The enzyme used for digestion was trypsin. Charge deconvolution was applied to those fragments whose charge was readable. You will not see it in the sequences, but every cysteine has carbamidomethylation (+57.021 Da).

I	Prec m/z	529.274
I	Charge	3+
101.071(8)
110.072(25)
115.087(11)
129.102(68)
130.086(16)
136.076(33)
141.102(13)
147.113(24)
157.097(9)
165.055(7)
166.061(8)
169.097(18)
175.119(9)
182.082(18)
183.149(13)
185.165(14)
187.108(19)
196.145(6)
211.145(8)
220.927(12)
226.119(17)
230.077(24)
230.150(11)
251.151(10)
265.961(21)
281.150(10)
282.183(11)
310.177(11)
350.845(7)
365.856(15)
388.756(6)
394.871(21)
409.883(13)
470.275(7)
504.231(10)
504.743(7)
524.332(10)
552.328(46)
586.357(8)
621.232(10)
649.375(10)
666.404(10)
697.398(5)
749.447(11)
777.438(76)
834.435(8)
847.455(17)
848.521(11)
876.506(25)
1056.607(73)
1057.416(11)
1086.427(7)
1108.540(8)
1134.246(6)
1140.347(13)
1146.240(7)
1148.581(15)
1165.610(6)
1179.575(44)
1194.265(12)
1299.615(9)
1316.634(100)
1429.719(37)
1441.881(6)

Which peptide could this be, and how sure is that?
GVIHAGRDDLNQYK [99%]

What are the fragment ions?
147.113 y1 +K; 310.177 y2 +Y; 1108.540 y9; 1179.575 y10 +A; 1316.634 y11 +H; 1429.719 y12 +I; 157.097 b2 +GV; 1148.581 b11; 130.086 y1-NH3; 1299.615 y11-NH3; 129.102 a2; 101.071 immonium Q; 110.072 immonium H; 136.076 immonium Y

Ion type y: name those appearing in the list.
y1, y2, y9, y10, y11 and y12.

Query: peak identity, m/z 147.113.
m/z 147.113 is due to y1, that is, the last residue (K), charge 1+.